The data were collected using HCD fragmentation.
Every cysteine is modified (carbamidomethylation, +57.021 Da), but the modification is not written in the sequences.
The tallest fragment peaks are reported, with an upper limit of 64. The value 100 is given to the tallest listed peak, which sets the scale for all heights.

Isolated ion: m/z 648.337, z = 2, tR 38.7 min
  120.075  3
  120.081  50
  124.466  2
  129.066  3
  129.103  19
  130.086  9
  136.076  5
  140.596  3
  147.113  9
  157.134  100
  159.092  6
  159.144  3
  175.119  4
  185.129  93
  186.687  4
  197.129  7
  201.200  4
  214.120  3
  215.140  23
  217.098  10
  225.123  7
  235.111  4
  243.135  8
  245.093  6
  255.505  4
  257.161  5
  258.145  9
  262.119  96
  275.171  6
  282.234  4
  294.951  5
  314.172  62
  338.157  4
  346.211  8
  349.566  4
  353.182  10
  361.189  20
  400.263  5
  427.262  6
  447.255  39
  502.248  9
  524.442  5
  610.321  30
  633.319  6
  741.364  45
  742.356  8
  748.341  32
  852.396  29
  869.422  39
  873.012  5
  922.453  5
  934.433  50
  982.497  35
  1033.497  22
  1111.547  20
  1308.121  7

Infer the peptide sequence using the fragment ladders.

Precursor record: m/z 648.337 | charge 2+ | neutral mass 1294.659 Da.

For the y series, read from the C-terminus and start from water plus a proton (19.018):
y1 147.113: +128.095 = K
y2 275.171: +128.058 = Q
y3 346.211: +71.040 = A
y4 447.255: +101.044 = T
y5 610.321: +163.066 = Y
y6 741.364: +131.043 = M
y7 869.422: +128.058 = Q
y8 982.497: +113.075 = L/I
y9 1111.547: +129.050 = E
The last y ion falls 184.12 short of MH+, which corresponds to a gap consistent with A + L/I

b ions: N-terminus first, starting mass one proton (1.007):
b2 185.129: +184.122 = a gap consistent with A + L/I
b3 314.172: +129.043 = E
b4 427.262: +113.090 = L/I

That gives [gap 184.122]ELQMYTAQK; these steps do not settle the rest. Any L could be I.

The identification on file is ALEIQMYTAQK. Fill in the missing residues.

- AL: calculated 184.121, observed 184.122
The whole peptide comes to 1294.659 Da, against 1294.659 measured.

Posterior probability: 99%
What each peak is: 157.134 [a2], 185.129 [b2], 314.172 [b3], 741.364 [y6], 447.255 [y4], 869.422 [y7], 982.497 [y8], 610.321 [y5], 852.396 [y7-NH3], 215.140 [internal-LE-CO], 1111.547 [y9], 129.103 [y1-H2O], 147.113 [y1], 258.145 [y2-NH3], 130.086 [y1-NH3], 346.211 [y3], 243.135 [internal-LE], 225.123 [internal-LE-H2O], 275.171 [y2], 427.262 [b4], 136.076 [imm. Y], 257.161 [y2-H2O]